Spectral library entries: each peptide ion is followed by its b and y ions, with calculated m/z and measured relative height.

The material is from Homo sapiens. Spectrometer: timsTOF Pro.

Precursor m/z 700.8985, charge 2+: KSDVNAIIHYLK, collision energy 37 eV
260.197|0.25 (y2)
331.161|0.32 (b3)
423.260|0.46 (y3)
430.230|0.19 (b4)
544.273|0.37 (b5)
560.319|0.52 (y4)
615.310|0.61 (b6)
673.403|0.25 (y5)
728.394|1.00 (b7)
786.487|0.20 (y6)
841.478|0.45 (b8)
857.524|0.11 (y7)
971.567|0.26 (y8)
978.537|0.48 (b9)
1070.636|0.10 (y9)
1141.600|0.29 (b10)
1185.663|0.05 (y10)
1254.684|0.05 (b11)
1272.695|0.33 (y11)

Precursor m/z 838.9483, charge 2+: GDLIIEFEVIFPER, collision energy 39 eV
286.140|0.93 (b3)
399.224|0.16 (b4)
401.214|0.57 (y3)
512.308|0.82 (b5)
548.283|0.75 (y4)
641.350|0.69 (b6)
661.367|1.00 (y5)
760.435|0.53 (y6)
788.419|0.79 (b7)
889.478|0.93 (y7)
1036.546|0.15 (y8)

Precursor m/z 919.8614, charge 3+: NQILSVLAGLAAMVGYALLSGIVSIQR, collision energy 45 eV
303.178|0.44 (y2)
356.193|0.60 (b3)
416.262|0.25 (y3)
469.277|0.43 (b4)
503.294|0.38 (y4)
556.309|0.29 (b5)
602.362|0.26 (y5)
660.388|0.29 (y12++)
768.461|0.12 (b7)
772.468|0.74 (y7)
839.499|0.30 (b8)
859.500|1.00 (y8)

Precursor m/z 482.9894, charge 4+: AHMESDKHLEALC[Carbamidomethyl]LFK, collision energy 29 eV
209.103|0.88 (b2)
294.181|0.96 (y2)
340.144|1.00 (b3)
400.174|0.63 (b7++)
407.265|0.80 (y3)
468.703|0.36 (b8++)
469.186|0.43 (b4)
497.276|0.19 (y8++)
525.245|0.52 (b9++)
567.296|0.54 (y4)
589.767|0.44 (b10++)
625.285|0.68 (b11++)
671.245|0.59 (b6)
680.380|0.53 (y5)
681.827|0.60 (b12++)
687.366|0.29 (y11++)
751.417|0.50 (y6)
799.340|0.21 (b7)
880.460|0.23 (y7)
936.399|0.61 (b8)

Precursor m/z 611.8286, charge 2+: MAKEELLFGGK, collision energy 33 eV
261.156|0.74 (y3)
408.224|0.55 (y4)
521.308|0.46 (y5)
589.265|0.13 (b5)
634.392|0.78 (y6)
702.349|1.00 (b6)
763.435|0.28 (y7)
815.433|0.12 (b7)
892.477|0.49 (y8)
962.502|0.12 (b8)
1019.523|0.41 (b9)
1020.572|0.55 (y9)
1091.609|0.35 (y10)